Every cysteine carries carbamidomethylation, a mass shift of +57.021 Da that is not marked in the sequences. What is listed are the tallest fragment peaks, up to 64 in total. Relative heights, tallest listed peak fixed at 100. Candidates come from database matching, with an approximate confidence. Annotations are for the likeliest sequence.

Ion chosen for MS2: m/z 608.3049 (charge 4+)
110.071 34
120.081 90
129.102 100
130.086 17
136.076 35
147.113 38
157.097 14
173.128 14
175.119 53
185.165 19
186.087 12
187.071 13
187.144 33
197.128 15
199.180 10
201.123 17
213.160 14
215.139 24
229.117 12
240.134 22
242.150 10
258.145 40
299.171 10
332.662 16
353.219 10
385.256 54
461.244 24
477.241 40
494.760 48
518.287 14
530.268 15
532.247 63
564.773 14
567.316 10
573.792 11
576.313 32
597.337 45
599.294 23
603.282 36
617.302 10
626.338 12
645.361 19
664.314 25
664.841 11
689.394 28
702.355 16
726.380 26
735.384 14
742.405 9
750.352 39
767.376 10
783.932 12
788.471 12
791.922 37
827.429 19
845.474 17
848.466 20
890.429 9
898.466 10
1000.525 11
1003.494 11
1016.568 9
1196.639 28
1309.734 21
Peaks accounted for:
110.07,imm H
175.12,y(1)
186.09,internal GGA
240.13,internal SLG-H2O
258.15,internal SLG
299.17,y(5) 2+
332.66,b(6) 2+
385.26,y(3)
494.76,b(10) 2+
530.27,b(11) 2+
564.77,b(12)-H2O 2+
573.79,b(12) 2+
597.34,y(5)
617.30,b(13) 2+
664.31,b(6)
664.84,b(14)-H2O 2+
702.36,b(15) 2+
726.38,y(6)
827.43,y(7)
898.47,y(8)
Best hit: RTGPHDPLGGASSLGEATEPDPLR (99%)
Mods: none
Molecular formula: C102H164N32O37
Calculated monoisotopic mass: 2429.1935 Da
Error: -1.2 ppm
Bonds covered: 12 of 23
Precursor neutral mass: 2429.190 Da
Residues the ladder does not order: R1-D6, P7-G10, L14-G15, P20-D21, P22-L23

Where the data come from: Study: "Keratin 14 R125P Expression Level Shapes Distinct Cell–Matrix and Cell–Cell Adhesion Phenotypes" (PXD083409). The sample analysed here came from Homo sapiens. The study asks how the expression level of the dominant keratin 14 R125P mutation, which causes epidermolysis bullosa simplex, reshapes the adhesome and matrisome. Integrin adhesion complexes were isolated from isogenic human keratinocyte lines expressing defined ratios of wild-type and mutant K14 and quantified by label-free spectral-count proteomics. Sample conditions: material: integrin adhesion complexes from keratinocytes; time: 72 h culture; extract: DTBP-crosslinked integrin adhesion complex isolation, in-gel trypsin digestion. The proteins were cleaved with trypsin. Instrument of acquisition: Q Exactive HF.